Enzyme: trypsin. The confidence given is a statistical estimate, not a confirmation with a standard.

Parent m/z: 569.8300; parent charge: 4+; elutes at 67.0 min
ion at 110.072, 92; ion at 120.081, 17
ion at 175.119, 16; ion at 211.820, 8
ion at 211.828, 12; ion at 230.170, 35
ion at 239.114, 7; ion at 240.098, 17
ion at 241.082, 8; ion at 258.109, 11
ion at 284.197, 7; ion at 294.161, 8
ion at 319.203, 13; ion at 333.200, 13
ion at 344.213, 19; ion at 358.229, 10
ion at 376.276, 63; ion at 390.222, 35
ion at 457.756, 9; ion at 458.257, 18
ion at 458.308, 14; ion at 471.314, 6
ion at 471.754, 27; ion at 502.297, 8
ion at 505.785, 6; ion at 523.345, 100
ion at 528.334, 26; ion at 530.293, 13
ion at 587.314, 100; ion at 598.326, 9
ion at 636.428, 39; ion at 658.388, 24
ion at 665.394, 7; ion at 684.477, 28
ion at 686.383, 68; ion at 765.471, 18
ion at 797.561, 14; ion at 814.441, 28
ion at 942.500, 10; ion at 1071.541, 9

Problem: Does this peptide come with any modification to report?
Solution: Yes, it bears a TMT 6/10/11-plex tag on the N-terminus.

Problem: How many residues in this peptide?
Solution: Number of residues: 18.

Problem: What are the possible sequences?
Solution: (tmt)-QLGHNYIGTEHLLLGLIR
Probability correct: 99%

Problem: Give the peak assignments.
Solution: 175.119 is y1, 458.308 is y4, 684.477 is y6, 797.561 is y7, 358.229 is b1, 471.314 is b2, 528.334 is b3, 665.394 is b4, 333.200 is b4 2+, 390.222 is b5 2+, 942.500 is b6, 471.754 is b6 2+, 598.326 is b9-H2O 2+, 284.197 is internal LLG, 110.072 is imm(H), 230.170 is whole tag

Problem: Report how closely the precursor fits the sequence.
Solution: Referenced to the computed m/z of 569.8324, the error is -4.2 ppm.

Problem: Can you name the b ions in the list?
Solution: b1, b2, b3, b4, b5 and b6.

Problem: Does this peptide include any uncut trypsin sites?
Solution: Missed cleavages: none.